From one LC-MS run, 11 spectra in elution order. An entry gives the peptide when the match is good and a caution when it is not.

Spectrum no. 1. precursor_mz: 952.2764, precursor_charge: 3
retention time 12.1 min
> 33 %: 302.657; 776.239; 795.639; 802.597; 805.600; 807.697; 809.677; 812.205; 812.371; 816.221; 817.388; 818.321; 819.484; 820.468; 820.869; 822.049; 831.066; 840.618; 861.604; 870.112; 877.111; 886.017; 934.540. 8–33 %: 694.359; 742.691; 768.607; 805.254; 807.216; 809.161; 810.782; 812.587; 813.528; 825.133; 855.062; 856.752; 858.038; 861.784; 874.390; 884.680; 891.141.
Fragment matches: none made
Likeliest peptide: no reliable match

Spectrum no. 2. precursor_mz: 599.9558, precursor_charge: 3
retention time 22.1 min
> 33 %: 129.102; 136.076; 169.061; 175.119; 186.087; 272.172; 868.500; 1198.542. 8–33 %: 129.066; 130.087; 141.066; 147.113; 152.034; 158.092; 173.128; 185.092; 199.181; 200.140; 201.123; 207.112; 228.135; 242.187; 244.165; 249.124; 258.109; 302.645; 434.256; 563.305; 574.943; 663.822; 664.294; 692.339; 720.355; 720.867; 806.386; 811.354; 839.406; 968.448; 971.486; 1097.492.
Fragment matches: 158.09 = a2; 169.06 = b2-NH3; 175.12 = y1; 186.09 = b2; 242.19 = int(IK); 434.26 = y3; 563.31 = y4; 663.82 = y10++; 692.34 = y5; 720.36 = y11++; 806.39 = y13++; 839.41 = y6; 968.45 = y7; 1097.49 = y8; 1198.54 = y9
Likeliest peptide: GQGDIKTEEFEEMKR isolated at M+1
P(correct): 90%

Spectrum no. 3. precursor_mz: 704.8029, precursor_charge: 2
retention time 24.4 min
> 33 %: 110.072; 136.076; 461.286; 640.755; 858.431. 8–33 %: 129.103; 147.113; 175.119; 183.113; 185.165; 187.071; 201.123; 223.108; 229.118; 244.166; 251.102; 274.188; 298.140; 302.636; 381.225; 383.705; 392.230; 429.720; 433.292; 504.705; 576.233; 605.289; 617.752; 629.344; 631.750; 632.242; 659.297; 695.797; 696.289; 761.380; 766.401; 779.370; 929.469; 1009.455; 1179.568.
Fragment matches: none made
Likeliest peptide: unidentified

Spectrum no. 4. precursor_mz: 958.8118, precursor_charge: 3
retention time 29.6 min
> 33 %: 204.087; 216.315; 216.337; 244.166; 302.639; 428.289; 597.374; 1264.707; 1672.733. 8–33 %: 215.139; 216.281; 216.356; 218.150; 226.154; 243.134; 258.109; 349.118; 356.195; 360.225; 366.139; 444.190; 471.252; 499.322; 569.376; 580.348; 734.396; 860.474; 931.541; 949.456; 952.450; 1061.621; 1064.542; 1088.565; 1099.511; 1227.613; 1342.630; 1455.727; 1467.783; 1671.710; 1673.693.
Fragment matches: none made
Likeliest peptide: unidentified

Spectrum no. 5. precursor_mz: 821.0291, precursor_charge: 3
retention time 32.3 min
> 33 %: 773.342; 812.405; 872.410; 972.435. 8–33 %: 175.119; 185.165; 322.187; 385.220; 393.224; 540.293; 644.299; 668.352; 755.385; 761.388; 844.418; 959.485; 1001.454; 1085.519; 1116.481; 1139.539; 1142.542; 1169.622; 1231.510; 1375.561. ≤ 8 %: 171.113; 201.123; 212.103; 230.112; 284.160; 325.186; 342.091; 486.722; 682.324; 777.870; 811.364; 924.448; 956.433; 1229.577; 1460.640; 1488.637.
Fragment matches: none made
Likeliest peptide: unassigned

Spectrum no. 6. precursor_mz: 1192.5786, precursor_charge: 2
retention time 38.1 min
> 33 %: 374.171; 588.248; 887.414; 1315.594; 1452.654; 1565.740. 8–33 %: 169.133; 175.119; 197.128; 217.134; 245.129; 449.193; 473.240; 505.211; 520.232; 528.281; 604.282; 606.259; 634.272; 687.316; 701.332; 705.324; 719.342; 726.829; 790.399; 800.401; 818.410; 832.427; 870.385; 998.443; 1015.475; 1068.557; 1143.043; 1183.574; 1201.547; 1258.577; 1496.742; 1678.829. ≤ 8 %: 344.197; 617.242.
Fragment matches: none made
Likeliest peptide: unassigned

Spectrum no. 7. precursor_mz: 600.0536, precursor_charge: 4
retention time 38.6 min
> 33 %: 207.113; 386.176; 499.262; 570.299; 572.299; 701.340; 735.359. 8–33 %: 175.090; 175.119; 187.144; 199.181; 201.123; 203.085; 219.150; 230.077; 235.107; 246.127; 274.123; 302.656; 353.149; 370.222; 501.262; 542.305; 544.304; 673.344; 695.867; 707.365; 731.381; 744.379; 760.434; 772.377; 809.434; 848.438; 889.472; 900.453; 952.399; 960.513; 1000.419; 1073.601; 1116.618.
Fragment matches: 175.09 = int(AM-CO); 203.09 = int(AM); 207.11 = int(AY-CO); 230.08 = int(GGD); 235.11 = int(AY); 274.12 = int(AMA); 386.18 = b4; 499.26 = b5; 542.31 = a6; 570.30 = b6; 673.34 = a7; 695.87 = y12++; 701.34 = b7; 731.38 = y13++; 744.38 = a8; 760.43 = y6; 772.38 = b8; 848.44 = y15++; 889.47 = y7; 960.51 = y8; 1073.60 = y9
Likeliest peptide: RGGDIAMAYADTTLAEKELGWK isolated at M+1
P(correct): 90%

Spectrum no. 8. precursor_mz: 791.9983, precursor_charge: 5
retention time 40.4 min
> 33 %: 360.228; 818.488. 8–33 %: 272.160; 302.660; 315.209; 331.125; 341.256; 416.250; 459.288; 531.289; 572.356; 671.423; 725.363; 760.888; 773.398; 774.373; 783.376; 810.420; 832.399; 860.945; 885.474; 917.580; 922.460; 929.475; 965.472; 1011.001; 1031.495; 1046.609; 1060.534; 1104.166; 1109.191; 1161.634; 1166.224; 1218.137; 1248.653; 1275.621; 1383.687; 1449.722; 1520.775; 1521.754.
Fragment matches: none made
Likeliest peptide: no confident match

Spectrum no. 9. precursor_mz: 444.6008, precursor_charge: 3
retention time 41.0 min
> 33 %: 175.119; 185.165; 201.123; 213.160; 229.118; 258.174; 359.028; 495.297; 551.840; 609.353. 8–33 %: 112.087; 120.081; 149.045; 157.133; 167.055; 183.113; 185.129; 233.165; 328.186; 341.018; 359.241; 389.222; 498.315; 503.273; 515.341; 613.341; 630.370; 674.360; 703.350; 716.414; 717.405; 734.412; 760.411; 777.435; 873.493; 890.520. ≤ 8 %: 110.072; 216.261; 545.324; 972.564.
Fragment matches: none made
Likeliest peptide: unknown

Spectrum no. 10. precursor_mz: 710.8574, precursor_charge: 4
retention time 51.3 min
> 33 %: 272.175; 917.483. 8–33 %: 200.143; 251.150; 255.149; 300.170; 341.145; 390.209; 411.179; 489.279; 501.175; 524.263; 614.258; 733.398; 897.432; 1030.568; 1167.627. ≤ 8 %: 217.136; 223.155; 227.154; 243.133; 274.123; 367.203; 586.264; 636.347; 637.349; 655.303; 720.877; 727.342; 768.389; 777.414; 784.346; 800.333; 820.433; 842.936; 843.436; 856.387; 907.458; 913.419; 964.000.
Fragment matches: none made
Likeliest peptide: unknown

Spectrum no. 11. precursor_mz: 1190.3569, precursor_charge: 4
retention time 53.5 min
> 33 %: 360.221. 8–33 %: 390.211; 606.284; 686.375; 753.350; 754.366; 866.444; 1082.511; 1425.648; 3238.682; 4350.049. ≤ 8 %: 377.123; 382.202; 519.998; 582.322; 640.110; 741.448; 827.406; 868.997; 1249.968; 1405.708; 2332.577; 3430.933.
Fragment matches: none made
Likeliest peptide: no reliable match

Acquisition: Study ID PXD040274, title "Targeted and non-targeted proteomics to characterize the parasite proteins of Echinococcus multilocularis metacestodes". organism=Echinococcus multilocularis. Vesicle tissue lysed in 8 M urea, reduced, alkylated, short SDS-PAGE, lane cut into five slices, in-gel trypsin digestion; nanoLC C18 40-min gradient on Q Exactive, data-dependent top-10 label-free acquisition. Experimental condition: material: metacestode vesicle tissue; method: nanoLC C18, Q Exactive, data-dependent label-free. Proteins were proteolysed with trypsin. Ion dissociation was performed by HCD.